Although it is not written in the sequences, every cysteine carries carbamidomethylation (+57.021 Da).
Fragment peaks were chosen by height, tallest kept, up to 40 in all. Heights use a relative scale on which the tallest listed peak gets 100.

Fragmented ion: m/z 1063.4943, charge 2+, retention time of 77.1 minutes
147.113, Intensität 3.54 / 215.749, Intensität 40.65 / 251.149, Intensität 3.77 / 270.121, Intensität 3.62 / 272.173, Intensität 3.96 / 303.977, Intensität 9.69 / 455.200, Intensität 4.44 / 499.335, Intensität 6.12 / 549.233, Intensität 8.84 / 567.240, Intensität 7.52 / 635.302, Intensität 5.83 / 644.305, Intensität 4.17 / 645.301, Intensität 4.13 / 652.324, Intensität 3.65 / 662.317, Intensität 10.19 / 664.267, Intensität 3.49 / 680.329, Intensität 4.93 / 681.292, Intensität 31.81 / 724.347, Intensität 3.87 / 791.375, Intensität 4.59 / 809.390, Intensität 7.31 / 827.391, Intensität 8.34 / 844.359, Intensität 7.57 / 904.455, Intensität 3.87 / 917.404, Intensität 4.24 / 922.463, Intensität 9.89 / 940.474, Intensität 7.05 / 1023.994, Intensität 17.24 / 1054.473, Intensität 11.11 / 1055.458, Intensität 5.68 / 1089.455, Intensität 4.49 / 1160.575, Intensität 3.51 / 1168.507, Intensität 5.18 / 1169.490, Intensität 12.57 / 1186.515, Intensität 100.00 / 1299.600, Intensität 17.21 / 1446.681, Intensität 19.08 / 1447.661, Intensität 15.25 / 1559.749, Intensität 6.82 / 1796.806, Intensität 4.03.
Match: ATSSGYIFLPGSTYPEGQHN
Conf.: 90%
Modified residues: none | Order taken from the database: A1-Y6, G11-T13, P15-E16, G17-Q18, H19-N20
Marked peaks:
270.121 y2+
455.200 y4+
549.233 b6-H2O+
567.240 b6+
662.317 b7-H2O+
664.267 y6-NH3+
680.329 b7+
681.292 y6+
809.390 b8-H2O+
827.391 b8+
844.359 y7+
922.463 b9-H2O+
940.474 b9+
1054.473 precursor-H2O++
1089.455 y10+
1168.507 y11-H2O+
1169.490 y11-NH3+
1186.515 y11+
1299.600 y12+
1446.681 y13+
1559.749 y14+

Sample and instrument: The sample is from Bos taurus. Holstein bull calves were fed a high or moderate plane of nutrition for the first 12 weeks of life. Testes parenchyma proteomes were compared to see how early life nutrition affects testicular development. Recorded for this sample: material: testes parenchyma. Digestion enzyme: trypsin. Fragmentation was carried out by HCD, with Q Exactive as the instrument.